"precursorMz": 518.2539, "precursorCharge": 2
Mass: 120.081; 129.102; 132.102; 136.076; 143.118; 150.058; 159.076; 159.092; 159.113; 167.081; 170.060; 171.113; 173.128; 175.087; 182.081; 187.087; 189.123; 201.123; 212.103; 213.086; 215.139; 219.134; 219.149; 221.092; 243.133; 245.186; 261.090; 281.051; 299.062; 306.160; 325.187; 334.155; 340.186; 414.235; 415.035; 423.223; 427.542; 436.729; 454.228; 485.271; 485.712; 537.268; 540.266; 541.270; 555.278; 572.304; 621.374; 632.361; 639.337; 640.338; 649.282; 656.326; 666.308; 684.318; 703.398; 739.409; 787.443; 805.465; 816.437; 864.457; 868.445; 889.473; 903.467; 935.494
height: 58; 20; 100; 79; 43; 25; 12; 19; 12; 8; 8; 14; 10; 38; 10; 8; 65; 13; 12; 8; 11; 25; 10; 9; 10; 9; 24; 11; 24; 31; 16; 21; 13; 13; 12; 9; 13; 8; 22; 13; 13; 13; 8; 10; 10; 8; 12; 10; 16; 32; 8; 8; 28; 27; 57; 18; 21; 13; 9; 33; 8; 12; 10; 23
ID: NPLETEYGL
Probability: 0.99
Modifications: none
Calculated monoisotopic mass: 1034.4920 Da
Precursor mass error: +1.2 ppm
Cleavages seen: 7 of 8
Precursor neutral mass: 1034.493 Da
Order not shown by the fragments: N1-P2
Ions assigned:
y1: 132.102
y2: 189.123
b2: 212.103
b3: 325.187
b4: 454.228
b5: 555.278
b6: 684.318
y2-18: 171.113
b5-18: 537.268
b6-18: 666.308
a6: 656.326
int(PLE): 340.186
Y immonium: 136.076

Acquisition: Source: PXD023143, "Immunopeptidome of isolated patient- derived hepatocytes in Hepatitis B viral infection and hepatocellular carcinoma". The analysed material came from Homo sapiens. The sample: extract: HLA-I bound peptides (immunoprecipitation). These are peptides measured without any protease digest. The fragmentation method was HCD, and the measurements were made on Orbitrap Fusion Lumos.